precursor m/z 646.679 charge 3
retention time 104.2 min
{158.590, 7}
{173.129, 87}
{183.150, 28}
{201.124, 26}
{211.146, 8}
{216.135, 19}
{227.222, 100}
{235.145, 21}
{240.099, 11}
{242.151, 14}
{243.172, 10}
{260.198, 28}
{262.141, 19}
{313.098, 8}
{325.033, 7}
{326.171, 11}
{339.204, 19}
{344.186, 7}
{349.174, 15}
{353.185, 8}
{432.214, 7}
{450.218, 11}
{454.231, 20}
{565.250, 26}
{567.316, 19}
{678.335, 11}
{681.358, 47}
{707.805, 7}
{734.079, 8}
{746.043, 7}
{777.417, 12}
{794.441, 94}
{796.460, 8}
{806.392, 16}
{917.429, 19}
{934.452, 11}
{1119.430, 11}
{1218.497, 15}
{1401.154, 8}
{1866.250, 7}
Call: DPLQLNLPIQQIDTSKD - 99%
Molecular formula: C84H140N22O30; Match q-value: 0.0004; From protein: Calcium uniporter protein, mitochondrial (mcu, Q08BI9); Organism: Danio rerio
Fragment matches: b7 at 794.441, b6 at 681.358, internal PL-28 at 183.150, y5 at 565.250, b4 at 454.231, internal SK at 216.135, internal PLQ at 339.204, y8-17 at 917.429, b5 at 567.316, y2 at 262.141, y7 at 806.392, y3 at 349.174, internal LQ at 242.151, b7-17 at 777.417, y4 at 450.218, y6 at 678.335, y8 at 934.452, b3 at 326.171, internal PL at 211.146, y4-18 at 432.214

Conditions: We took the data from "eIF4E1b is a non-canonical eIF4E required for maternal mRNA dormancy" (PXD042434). The sample was sourced from Danio rerio. The protease here was trypsin. Fragmentation type: HCD.